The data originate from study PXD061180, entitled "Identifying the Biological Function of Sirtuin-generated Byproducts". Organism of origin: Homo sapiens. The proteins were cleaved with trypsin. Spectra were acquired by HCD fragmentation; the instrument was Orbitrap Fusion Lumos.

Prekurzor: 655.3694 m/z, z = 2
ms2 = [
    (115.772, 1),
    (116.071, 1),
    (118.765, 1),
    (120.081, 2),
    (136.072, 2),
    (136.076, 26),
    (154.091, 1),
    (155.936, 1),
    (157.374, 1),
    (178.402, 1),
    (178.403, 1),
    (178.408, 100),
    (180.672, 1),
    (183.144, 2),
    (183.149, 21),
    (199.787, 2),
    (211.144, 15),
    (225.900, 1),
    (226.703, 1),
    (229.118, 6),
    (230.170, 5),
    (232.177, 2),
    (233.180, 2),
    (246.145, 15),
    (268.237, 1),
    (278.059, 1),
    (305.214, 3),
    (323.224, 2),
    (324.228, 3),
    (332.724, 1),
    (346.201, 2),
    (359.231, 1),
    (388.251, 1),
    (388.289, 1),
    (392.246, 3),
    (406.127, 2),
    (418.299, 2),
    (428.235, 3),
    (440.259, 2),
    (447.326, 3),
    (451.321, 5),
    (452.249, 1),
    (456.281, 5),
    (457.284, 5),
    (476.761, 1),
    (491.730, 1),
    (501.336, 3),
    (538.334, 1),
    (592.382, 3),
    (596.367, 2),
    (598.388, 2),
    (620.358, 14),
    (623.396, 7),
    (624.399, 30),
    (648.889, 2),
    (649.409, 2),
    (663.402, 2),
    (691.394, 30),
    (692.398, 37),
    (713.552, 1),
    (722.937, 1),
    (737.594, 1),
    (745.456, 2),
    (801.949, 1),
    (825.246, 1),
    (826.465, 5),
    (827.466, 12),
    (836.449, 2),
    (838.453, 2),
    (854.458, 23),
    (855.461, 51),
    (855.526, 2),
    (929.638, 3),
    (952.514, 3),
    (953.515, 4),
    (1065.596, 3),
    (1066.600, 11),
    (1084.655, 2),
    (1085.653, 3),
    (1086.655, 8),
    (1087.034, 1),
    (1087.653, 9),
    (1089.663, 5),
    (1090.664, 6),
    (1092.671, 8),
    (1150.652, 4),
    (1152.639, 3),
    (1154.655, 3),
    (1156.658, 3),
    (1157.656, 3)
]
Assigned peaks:
| m/z | ion |
|---|---|
| 246.145 | y2 +LN |
| 359.231 | y3 +I |
| 456.281 | y4 +P |
| 392.246 | b1 +[TMTpro]-S |
| 620.358 | b3 +LD |
| 691.394 | b4 +A |
| 854.458 | b5 +Y |
| 229.118 | y2-NH3 |
| 836.449 | b5-H2O |
| 663.402 | a4 |
| 826.465 | a5 |
| 324.228 | int(PIL) |
| 136.076 | imm(Y) |
| 305.214 | whole tag |
Hits:
#1 [TMTpro]-SLDAYPILN (99%)
PTMs: a TMTpro tag on the N-terminus
Calculated mass: 1308.7250 Da
Error: -0.6 ppm
Intensity explained: 24%
Backbone bonds with an ion: 6 of 8
Source protein: Integrin alpha-3 (ITGA3, P26006)
Taxon: Homo sapiens
Specificity: one end was not made by the enzyme
Order taken from the database: L2-D3, L8-N9